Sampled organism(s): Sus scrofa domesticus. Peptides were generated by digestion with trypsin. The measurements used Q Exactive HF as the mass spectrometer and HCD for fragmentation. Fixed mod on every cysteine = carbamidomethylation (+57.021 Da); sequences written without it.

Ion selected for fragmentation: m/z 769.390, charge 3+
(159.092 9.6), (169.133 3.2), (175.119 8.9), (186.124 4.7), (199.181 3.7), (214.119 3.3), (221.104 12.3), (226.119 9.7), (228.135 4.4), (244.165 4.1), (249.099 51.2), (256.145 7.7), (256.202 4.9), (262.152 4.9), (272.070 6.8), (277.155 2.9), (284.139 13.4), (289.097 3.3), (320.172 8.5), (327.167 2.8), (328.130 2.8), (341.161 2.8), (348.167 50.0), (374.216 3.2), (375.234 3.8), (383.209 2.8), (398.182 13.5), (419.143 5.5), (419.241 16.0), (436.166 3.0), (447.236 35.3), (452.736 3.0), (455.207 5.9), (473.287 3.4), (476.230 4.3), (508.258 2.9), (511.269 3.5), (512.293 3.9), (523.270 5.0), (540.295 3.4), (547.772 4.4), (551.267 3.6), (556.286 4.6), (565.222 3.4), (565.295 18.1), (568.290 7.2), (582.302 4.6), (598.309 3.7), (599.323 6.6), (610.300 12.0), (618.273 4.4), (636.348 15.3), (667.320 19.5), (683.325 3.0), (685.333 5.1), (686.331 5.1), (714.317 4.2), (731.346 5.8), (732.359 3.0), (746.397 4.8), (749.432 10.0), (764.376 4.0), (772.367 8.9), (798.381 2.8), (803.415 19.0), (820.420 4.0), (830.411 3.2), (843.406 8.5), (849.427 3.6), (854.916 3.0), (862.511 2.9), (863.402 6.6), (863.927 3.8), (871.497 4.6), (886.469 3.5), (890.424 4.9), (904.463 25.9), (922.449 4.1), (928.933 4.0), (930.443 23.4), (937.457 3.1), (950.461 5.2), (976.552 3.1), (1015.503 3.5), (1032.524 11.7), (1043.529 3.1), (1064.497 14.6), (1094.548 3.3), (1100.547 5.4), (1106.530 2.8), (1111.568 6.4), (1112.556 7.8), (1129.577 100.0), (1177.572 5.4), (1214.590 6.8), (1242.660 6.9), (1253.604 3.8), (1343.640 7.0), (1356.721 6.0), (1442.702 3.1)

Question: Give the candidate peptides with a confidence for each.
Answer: [Gln->pyro-Glu]-QHVVYGPWNLPQTGFSHLSR
Probability: 99%

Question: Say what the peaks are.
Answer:
m/z 1129.577: y10
m/z 249.099: b2
m/z 348.167: b3
m/z 447.236: b4
m/z 904.463: y8
m/z 667.320: b6
m/z 803.415: y7
m/z 565.295: y10++
m/z 419.241: a4
m/z 1064.497: b9
m/z 398.182: PWN internal
m/z 284.139: PW internal
m/z 221.104: a2
m/z 610.300: b5
m/z 1032.524: y9
m/z 226.119: PQ internal
m/z 159.092: imm W
m/z 175.119: y1
m/z 772.367: b14-NH3++
m/z 320.172: a3
m/z 1112.556: y10-NH3
m/z 256.145: PW-CO internal
m/z 1242.660: y11
m/z 599.323: y5
m/z 1111.568: y10-H2O
m/z 455.207: GPWN internal
m/z 1177.572: b10
m/z 950.461: b8
m/z 262.152: y2
m/z 746.397: y6
m/z 582.302: y5-NH3
m/z 556.286: y10-H2O++
m/z 228.135: NL internal
m/z 764.376: b7
m/z 820.420: y14++
m/z 512.293: y4
m/z 375.234: y3
m/z 1015.503: y9-NH3
m/z 511.269: PWNL internal
m/z 452.736: y8++
m/z 508.258: y9-NH3++
m/z 327.167: PQT internal
m/z 341.161: GPW internal

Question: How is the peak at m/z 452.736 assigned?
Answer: m/z 452.736, ion y8++, the last 8 residues (TGFSHLSR), charge 2+.